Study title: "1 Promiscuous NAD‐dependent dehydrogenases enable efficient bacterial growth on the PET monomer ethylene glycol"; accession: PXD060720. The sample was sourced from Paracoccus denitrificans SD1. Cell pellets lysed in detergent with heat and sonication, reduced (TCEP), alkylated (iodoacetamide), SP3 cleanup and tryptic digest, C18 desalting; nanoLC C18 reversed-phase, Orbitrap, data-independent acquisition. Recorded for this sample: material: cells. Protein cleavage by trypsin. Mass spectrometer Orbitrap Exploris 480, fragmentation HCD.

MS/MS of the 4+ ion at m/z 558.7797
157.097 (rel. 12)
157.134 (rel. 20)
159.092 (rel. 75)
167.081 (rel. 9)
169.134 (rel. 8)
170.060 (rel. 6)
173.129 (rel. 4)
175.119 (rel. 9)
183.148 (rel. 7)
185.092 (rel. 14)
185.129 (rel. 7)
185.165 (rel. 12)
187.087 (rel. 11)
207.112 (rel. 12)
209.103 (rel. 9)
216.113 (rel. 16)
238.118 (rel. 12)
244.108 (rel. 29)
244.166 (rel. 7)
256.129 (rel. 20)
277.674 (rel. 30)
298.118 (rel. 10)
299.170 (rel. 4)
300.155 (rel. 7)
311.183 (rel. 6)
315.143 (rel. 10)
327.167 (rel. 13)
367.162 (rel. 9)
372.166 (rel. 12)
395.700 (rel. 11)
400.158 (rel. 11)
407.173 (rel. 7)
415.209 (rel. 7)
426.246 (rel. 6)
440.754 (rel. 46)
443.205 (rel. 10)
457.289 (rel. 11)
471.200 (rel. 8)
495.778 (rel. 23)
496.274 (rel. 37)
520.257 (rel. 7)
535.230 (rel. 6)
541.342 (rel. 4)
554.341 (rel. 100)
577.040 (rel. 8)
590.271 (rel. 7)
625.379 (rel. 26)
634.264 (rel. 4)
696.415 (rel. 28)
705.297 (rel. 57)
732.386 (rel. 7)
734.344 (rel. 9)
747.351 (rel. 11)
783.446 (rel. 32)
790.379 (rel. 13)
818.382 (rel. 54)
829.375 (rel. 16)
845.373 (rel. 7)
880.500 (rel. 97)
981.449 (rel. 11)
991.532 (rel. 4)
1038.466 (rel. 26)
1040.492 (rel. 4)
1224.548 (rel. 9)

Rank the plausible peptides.
AYAHFDIYGWQPSAAPGRPK
Confidence: very strong, 99%

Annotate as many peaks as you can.
| m/z | ion |
|---|---|
| 554.34 | y5 |
| 880.50 | y9 |
| 159.09 | immonium W |
| 705.30 | b6 |
| 818.38 | b7 |
| 440.75 | y9^2 |
| 496.27 | y10-NH3^2 |
| 783.45 | y8 |
| 277.67 | y5^2 |
| 244.11 | int(GW) |
| 696.42 | y7 |
| 1038.47 | b9 |
| 625.38 | y6 |
| 495.78 | y10-H2O^2 |
| 256.13 | int(PSA) |
| 216.11 | int(GW-CO) |
| 185.09 | int(PS) |
| 327.17 | int(PSAA) |
| 372.17 | int(YAH) |
| 207.11 | a2 |
| 157.10 | int(PS-CO) |
| 238.12 | int(PSA-H2O) |
| 981.45 | b8 |
| 457.29 | y4 |
| 443.21 | b4 |
| 315.14 | int(WQ) |
| 167.08 | int(PS-H2O) |
| 209.10 | int(AH) |
| 1224.55 | b10 |
| 471.20 | int(AHFD) |
| 590.27 | b5 |
| 244.17 | y2 |
| 415.21 | a4 |
| 407.17 | int(YGW) |
| 520.26 | int(IYGW) |
| 535.23 | int(YGWQ) |
| 311.18 | int(PGR) |
| 991.53 | y10-NH3 |

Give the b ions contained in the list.
b4, b5, b6, b7, b8, b9 and b10.